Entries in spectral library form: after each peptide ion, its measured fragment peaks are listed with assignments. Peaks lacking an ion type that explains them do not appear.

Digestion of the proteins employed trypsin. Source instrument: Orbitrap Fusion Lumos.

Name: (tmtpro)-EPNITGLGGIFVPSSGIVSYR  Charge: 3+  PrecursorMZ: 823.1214
120.081 5 imm(F)
228.134 4 internal NI
434.256 21 b1
483.256 9 y9²⁺
645.352 34 b3
730.442 4 a4
758.437 24 b4
781.419 5 y7
841.474 6 b5-H2O
859.483 10 b5
868.451 8 y8
916.504 29 b6
965.504 100 y9
1029.592 7 b7
1064.572 20 y10
1086.613 4 b8
1143.632 22 b9
1211.640 41 y11
1256.713 4 b10
1381.745 6 y13
1438.768 11 y14
Confidence in the match: high, 99%

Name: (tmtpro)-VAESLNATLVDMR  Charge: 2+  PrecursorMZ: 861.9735
175.119 10 y1
305.214 11 intact tag
306.159 100 y2
376.287 12 a1
404.282 25 b1
421.185 6 y3
475.320 10 b2
604.362 12 b3
691.391 12 b4
804.479 9 b5
853.458 6 p-NH3²⁺
918.525 8 b6
919.460 6 y8
989.558 7 b7
1090.600 6 b8
1119.579 18 y10
1248.631 6 y11
1319.659 30 y12
1417.784 12 b11
Confidence in the match: high, 99%

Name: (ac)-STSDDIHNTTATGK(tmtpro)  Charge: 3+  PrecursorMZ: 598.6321
213.087 21 b2-H2O
300.119 7 b3-H2O
305.197 6 y3²⁺
305.215 6 intact tag
318.093 8 internal SDD
331.711 7 y4-H2O²⁺
451.319 38 y1
508.341 100 y2
609.388 52 y3
662.415 7 y4-H2O
680.425 20 y4
781.474 7 y5
798.327 7 b7
864.508 8 y6-H2O
912.363 9 b8
978.553 6 y7-H2O
1096.448 8 b10-H2O
Confidence in the match: high, 99%